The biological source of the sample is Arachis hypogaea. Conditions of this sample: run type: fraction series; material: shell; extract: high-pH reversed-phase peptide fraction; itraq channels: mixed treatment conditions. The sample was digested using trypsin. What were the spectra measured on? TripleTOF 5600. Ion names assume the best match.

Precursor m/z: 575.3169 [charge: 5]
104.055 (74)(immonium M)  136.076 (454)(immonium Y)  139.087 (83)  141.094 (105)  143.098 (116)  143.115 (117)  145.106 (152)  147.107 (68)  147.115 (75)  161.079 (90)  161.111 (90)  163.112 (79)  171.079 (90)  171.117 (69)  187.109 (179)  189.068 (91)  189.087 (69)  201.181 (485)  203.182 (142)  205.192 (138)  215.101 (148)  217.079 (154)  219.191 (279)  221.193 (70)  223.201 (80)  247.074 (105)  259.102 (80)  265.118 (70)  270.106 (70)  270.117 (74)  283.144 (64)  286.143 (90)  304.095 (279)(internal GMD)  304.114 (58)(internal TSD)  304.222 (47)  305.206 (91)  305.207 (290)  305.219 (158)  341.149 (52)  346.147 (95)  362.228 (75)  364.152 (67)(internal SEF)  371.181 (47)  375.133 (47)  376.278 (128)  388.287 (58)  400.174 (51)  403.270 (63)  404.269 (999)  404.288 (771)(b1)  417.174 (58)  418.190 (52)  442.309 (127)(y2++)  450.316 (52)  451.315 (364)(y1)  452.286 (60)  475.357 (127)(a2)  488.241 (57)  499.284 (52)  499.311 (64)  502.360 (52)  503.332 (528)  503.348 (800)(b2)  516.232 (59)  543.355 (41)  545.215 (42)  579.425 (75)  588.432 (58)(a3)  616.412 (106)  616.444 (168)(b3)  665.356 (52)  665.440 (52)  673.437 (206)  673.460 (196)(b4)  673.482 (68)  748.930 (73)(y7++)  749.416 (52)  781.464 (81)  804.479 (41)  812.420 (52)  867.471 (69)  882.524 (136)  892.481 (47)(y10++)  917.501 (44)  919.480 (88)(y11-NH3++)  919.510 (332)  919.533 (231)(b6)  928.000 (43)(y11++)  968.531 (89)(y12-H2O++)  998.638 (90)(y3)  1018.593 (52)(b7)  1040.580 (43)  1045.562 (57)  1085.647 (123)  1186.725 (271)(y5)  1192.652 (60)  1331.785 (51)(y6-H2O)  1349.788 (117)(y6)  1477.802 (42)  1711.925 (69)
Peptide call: (+304.21)-VVIGMDVAASEFYTSDK(+304.21)K(+304.21)
Confidence in the match: confident, 99%
Calculated mass: 2871.5820 Da; Mass error: -11.8 ppm; Bond coverage: 13 of 17; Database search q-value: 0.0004; Observed mass: 2871.548 Da; Order not shown by the fragments: M5-D6, A9-E11, T14-S15